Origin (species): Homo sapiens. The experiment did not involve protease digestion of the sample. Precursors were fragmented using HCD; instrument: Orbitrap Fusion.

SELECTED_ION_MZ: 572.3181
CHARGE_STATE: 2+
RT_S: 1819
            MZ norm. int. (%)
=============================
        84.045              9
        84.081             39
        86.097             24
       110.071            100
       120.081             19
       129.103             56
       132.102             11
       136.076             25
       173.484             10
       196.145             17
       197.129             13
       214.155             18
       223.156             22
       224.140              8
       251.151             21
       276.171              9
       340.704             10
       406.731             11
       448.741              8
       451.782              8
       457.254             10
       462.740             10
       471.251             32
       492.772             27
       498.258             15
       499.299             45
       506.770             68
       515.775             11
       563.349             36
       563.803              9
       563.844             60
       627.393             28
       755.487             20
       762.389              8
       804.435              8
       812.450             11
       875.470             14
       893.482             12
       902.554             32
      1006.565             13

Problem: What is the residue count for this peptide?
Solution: It has 9 residues.

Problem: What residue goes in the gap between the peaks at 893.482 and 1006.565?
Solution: Gap 113.083: leucine or isoleucine (L/I), residue mass 113.084.

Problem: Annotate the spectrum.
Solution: 132.102 (y(1)+) | 893.482 (y(7)+) | 1006.565 (y(8)+) | 251.151 (b(2)+) | 812.450 (b(6)+) | 406.731 (b(6)++) | 471.251 (b(7)++) | 506.770 (b(8)++) | 875.470 (y(7)-H2O+) | 340.704 (b(5)-H2O++) | 462.740 (b(7)-NH3++) | 498.258 (b(8)-NH3++) | 223.156 (a(2)+) | 563.803 (p-NH3++) | 84.045 (imm(E-H2O)) | 84.081 (imm(K-NH3)) | 86.097 (imm(L/I)) | 110.071 (imm(H)) | 136.076 (imm(Y))

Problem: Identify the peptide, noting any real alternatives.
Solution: HLRKYNEAL
Chance of being right: 99%
Further peaks fit a co-eluting peptide: QLFKKPRQV (2+, m/z 572.35): 499.299 (y(4)+) | 627.393 (y(5)+) | 755.487 (y(6)+) | 902.554 (y(7)+)